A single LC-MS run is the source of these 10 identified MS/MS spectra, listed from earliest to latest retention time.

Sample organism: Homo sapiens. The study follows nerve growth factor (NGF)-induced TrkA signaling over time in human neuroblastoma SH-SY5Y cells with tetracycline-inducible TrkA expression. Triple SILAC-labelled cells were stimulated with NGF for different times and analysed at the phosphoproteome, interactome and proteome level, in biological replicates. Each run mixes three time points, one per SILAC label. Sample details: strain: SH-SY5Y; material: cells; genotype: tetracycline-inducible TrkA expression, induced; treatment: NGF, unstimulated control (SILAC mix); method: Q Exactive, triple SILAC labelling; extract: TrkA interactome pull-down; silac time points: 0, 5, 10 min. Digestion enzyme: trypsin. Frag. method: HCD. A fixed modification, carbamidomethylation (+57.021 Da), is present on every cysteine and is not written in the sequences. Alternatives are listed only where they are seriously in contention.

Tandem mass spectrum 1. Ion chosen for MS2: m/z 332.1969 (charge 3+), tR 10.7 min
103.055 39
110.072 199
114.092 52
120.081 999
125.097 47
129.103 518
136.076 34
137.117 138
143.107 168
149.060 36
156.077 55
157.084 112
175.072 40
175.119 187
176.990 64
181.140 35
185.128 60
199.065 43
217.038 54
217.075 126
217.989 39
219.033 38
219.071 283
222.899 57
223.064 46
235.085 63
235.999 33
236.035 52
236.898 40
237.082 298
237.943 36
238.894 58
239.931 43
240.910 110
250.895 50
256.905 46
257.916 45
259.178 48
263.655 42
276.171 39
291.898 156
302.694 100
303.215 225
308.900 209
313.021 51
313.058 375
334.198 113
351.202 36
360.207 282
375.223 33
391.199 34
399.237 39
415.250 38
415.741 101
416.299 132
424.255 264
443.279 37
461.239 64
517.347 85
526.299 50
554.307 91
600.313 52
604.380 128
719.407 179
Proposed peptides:
- FKDSTIKR (99%)
Modifications: none; From protein: CCR4-NOT transcription complex subunit 1 (CNOT1, A5YKK6); Species: Homo sapiens
Explained peaks: 120.08 F immonium, 175.12 y_1, 259.18 y_4^2, 276.17 b_2, 302.69 y_5^2, 303.22 y_2, 351.20 y_6-18^2, 360.21 y_6^2, 391.20 b_3, 415.25 y_7-18^2, 415.74 y_7-17^2, 416.30 y_3, 424.26 y_7^2, 517.35 y_4, 604.38 y_5, 719.41 y_6

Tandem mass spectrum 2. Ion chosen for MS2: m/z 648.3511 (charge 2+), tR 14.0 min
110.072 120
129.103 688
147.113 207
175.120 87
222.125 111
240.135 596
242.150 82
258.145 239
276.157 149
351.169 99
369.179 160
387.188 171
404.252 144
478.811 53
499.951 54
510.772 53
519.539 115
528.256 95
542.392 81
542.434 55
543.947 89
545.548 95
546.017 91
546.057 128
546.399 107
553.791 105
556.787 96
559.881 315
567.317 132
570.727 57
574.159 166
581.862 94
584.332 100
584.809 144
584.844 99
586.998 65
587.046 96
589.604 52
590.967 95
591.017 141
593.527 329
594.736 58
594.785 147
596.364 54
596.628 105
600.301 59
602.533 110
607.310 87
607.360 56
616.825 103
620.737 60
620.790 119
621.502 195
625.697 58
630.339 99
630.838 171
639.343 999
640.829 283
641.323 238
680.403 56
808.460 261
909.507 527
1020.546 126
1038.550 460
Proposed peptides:
- EKETGALYKEK (99%)
Modifications: none; From protein: UDP-glucose:glycoprotein glucosyltransferase 1 (UGGT1, Q9NYU2); Species: Homo sapiens
Explained peaks: 129.10 y_1-18, 147.11 y_1, 240.14 b_2-18, 242.15 int GAL, 258.15 b_2, 276.16 y_2, 369.18 b_3-18, 387.19 b_3, 404.25 y_3, 510.77 b_9^2, 567.32 y_4, 639.34 parent-18^2, 680.40 y_5, 808.46 y_7, 909.51 y_8, 1020.55 b_9, 1038.55 y_9

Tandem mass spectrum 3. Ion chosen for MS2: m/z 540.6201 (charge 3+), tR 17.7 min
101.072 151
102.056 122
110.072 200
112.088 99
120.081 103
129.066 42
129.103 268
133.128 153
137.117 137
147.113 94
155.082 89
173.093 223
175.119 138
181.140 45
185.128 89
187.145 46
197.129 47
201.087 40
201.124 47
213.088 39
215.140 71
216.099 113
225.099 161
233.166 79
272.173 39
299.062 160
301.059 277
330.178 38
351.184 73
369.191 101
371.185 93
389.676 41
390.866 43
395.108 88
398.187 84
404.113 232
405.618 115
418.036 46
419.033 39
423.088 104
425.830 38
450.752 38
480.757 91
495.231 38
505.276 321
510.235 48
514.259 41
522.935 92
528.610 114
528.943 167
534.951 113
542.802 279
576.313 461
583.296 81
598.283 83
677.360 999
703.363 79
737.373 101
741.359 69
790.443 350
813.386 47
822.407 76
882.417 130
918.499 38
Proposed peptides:
- QTKEQSQLTATQTR (90%)
Modifications: none; From protein: Pre-mRNA-processing-splicing factor 8 (PRPF8, Q6P2Q9); Species: Homo sapiens
Explained peaks: 101.07 a_1, 102.06 E immonium, 112.09 R-17 immonium, 175.12 y_1, 213.09 b_2-17, 330.18 y_6-18^2, 450.75 y_8-18^2, 505.28 y_4, 514.26 b_9-17^2, 576.31 y_5, 598.28 b_5-17, 677.36 y_6, 790.44 y_7, 918.50 y_8

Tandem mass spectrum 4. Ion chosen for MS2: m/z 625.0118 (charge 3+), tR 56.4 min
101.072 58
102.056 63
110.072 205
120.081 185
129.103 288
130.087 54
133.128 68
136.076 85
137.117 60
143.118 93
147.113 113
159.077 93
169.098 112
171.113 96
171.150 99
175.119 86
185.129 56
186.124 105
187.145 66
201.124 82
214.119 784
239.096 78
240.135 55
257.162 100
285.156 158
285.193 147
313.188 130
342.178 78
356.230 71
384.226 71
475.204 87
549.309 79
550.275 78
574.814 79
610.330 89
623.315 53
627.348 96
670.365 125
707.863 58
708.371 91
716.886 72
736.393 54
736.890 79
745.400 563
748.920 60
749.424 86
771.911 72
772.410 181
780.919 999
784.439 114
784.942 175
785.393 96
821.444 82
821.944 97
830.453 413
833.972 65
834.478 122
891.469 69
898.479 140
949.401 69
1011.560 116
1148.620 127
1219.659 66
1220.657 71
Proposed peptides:
- GGVVAGNVAHILDSNHGKK (99%)
Modifications: none; From protein: Superkiller complex protein 3 (SKIC3, Q6PGP7); Species: Homo sapiens
Explained peaks: 110.07 H immonium, 129.10 y_1-18, 130.09 y_1-17, 143.12 int VA-28, 147.11 y_1, 171.11 int VA, 186.12 a_3, 214.12 b_3, 285.16 int NVA, 285.19 a_4, 313.19 b_4, 342.18 int VAGN, 356.23 a_5, 384.23 b_5, 574.81 y_10^2, 610.33 y_11^2, 670.37 y_6, 708.37 b_9-17, 716.89 y_13^2, 736.39 y_14-18^2, 736.89 y_14-17^2, 745.40 y_14^2, 771.91 y_15-18^2, 772.41 y_15-17^2, 780.92 y_15^2, 785.39 y_7, 821.44 y_16-18^2, 821.94 y_16-17^2, 830.45 y_16^2, 898.48 y_8, 1011.56 y_9, 1148.62 y_10, 1219.66 y_11, 1220.66 y_11+i

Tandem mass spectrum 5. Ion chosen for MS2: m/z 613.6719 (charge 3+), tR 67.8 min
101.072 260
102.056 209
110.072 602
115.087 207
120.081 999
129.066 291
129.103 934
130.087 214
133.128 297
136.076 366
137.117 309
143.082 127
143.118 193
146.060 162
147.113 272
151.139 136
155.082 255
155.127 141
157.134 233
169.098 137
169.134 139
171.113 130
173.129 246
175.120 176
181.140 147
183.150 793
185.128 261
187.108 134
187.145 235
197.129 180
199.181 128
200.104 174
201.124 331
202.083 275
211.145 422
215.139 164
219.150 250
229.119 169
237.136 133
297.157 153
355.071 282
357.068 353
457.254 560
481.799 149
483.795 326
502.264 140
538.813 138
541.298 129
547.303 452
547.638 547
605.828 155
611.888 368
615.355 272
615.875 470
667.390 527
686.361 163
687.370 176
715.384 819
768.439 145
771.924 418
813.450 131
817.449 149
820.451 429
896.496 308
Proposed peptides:
- AGAPLGGSGFKGATPLPQGR (90%)
Modifications: none; From protein: Proline-rich transmembrane protein 4 (PRRT4, C9JH25); Species: Homo sapiens
Explained peaks: 101.07 a_2, 120.08 F immonium, 129.07 b_2, 175.12 y_1, 200.10 b_3, 202.08 int GGS, 297.16 b_4, 457.25 y_4, 547.30 y_17^3, 547.64 y_17^3+i, 667.39 y_6, 715.38 y_15^2, 768.44 y_7, 771.92 y_16^2, 820.45 y_17^2, 896.50 y_9

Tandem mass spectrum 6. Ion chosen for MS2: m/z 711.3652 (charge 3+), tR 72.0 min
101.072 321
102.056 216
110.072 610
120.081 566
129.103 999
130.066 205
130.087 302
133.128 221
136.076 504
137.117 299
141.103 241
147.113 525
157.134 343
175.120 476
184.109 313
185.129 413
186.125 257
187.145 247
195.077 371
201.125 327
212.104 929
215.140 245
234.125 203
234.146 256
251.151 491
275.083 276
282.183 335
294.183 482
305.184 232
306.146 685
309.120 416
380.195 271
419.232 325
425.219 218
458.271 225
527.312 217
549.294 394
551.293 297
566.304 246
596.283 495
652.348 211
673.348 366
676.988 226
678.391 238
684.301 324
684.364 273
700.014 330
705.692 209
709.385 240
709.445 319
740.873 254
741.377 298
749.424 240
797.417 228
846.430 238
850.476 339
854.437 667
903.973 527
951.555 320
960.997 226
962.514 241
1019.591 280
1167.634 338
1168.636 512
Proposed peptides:
- NPNVNLTDKDGNTALM(ox)IASK (99%)
Modifications: oxidation on M16; From protein: Kinase D-interacting substrate of 220 kDa (KIDINS220, Q9ULH0); Species: Homo sapiens
Explained peaks: 129.10 y_1-18, 130.09 y_1-17, 147.11 y_1, 184.11 a_2, 195.08 b_2-17, 201.13 y_4-17^2, 212.10 b_2, 234.15 y_2, 305.18 y_3, 309.12 b_3-17, 425.22 b_4, 652.35 b_6, 673.35 y_19^3, 678.39 y_6, 705.69 parent-17^3, 740.87 y_14^2, 741.38 y_14^2+i, 749.42 y_7, 797.42 y_15^2, 850.48 y_8, 854.44 y_16^2, 903.97 y_17^2, 961.00 y_18^2

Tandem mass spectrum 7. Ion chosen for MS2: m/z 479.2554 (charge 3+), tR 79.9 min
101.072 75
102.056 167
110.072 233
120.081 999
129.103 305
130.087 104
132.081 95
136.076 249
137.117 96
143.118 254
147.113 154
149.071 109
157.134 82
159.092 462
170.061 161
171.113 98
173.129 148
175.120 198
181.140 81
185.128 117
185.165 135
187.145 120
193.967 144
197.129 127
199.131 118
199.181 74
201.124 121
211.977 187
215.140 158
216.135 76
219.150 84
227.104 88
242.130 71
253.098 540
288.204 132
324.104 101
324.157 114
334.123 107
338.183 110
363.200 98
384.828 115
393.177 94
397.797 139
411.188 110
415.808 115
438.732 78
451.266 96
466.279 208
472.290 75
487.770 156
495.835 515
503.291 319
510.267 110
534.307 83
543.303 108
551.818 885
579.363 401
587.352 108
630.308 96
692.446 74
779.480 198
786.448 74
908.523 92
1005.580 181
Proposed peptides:
- WM(ox)PPESILYRK (99%)
Modifications: oxidation on M2; From protein: High affinity nerve growth factor receptor (NTRK1, P04629); Species: Homo sapiens
Explained peaks: 102.06 E immonium, 129.10 y_1-18, 130.09 y_1-17, 136.08 Y immonium, 147.11 y_1, 159.09 W immonium, 324.16 int PPE, 334.12 b_2, 411.19 int PPES, 466.28 y_3, 503.29 y_8^2, 543.30 y_9-17^2, 551.82 y_9^2, 579.36 y_4, 692.45 y_5, 779.48 y_6, 908.52 y_7, 1005.58 y_8

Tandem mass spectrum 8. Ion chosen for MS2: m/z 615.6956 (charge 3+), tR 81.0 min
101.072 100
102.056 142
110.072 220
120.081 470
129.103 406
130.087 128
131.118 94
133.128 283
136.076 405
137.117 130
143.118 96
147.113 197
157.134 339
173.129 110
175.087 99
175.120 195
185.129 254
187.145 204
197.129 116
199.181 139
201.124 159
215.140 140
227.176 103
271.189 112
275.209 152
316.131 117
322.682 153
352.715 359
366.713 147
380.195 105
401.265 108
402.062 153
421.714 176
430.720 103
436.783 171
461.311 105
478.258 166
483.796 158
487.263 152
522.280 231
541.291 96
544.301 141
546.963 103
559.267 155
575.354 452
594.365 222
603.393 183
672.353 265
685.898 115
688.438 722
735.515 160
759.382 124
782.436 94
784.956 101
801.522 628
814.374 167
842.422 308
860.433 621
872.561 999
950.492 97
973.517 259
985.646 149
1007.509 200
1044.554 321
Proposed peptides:
- ARPM(ox)SLSTIAILNSVKK (99%)
Modifications: oxidation on M4; From protein: Condensin-2 complex subunit D3 (NCAPD3, P42695); Species: Homo sapiens
Explained peaks: 129.10 y_1-18, 130.09 y_1-17, 147.11 y_1, 157.13 int IA-28, 173.13 int SL-28, 185.13 int IA, 187.15 int TI-28, 197.13 int TI-18, 199.18 int IL-28, 201.12 int SL, 215.14 int TI, 227.18 int IL, 275.21 y_2, 380.20 b_7^2, 401.27 y_7^2, 421.71 b_8-18^2, 430.72 b_8^2, 436.78 y_8^2, 461.31 y_4, 478.26 b_9-18^2, 487.26 b_9^2, 559.27 b_5, 575.35 y_5, 594.37 parent-64^3, 672.35 b_6, 688.44 y_6, 759.38 b_7, 801.52 y_7, 842.42 b_8-18, 860.43 b_8, 872.56 y_8, 973.52 b_9, 985.65 y_9, 1044.55 b_10

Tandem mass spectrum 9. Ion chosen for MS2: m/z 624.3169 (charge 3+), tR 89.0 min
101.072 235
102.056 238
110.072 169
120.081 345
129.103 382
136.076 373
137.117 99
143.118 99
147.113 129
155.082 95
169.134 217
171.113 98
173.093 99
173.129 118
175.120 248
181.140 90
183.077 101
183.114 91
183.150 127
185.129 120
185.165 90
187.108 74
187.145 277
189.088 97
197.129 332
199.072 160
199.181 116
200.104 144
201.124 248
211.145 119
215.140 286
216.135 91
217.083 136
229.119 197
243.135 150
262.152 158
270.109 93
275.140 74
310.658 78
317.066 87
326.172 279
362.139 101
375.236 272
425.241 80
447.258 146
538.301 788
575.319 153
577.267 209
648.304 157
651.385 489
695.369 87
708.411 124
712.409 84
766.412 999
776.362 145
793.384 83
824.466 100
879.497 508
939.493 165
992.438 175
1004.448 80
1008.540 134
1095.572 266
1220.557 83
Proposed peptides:
- SKM(ox)DVAQSELDIYLSR (99%)
Modifications: oxidation on M3; From protein: Structural maintenance of chromosomes protein 4 (SMC4, Q9NTJ3); Species: Homo sapiens
Explained peaks: 101.07 Q immonium, 102.06 E immonium, 136.08 Y immonium, 143.12 int VA-28, 171.11 int VA, 173.13 int LS-28, 175.12 y_1, 183.11 int LS-18, 189.09 int SE-28, 199.07 int SE-18, 200.10 int AQ, 201.12 int LS, 215.14 int EL-28, 216.14 b_2, 217.08 int SE, 229.12 int LD, 243.14 int EL, 262.15 y_2, 362.14 int M(ox)DV, 375.24 y_3, 538.30 y_4, 577.27 b_5, 648.30 b_6, 651.39 y_5, 766.41 y_6, 776.36 b_7, 879.50 y_7, 992.44 b_9, 1008.54 y_8, 1095.57 y_9, 1220.56 b_11

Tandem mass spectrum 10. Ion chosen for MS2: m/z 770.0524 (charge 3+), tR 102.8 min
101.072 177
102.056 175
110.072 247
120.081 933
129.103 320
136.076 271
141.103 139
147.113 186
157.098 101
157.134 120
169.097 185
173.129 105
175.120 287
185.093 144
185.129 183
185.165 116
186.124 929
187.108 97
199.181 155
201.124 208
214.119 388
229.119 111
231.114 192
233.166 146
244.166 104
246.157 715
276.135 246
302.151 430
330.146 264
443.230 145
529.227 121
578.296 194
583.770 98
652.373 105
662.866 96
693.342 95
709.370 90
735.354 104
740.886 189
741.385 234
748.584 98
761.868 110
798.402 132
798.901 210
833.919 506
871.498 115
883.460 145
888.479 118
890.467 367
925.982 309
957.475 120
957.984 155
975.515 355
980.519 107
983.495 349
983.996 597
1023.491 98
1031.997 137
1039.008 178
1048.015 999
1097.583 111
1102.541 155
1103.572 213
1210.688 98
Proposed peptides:
- NVQ(deam)DAIADAEQRGEHALKDAR (90%)
Modifications: deamidation on Q3; From protein: Keratin, type II cytoskeletal 2 epidermal (KRT2, P35908); Species: Homo sapiens
Explained peaks: 101.07 Q immonium, 102.06 E immonium, 110.07 H immonium, 175.12 y_1, 186.12 a_2, 214.12 b_2, 246.16 y_2, 529.23 b_5, 740.89 y_13^2, 741.39 y_13^2+i, 798.40 y_14^2, 798.90 y_14^2+i, 833.92 y_15^2, 890.47 y_16^2, 925.98 y_17^2, 983.50 y_18^2, 984.00 y_18^2+i, 1023.49 b_19-17^2, 1032.00 b_19^2, 1039.01 y_19-18^2, 1048.02 y_19^2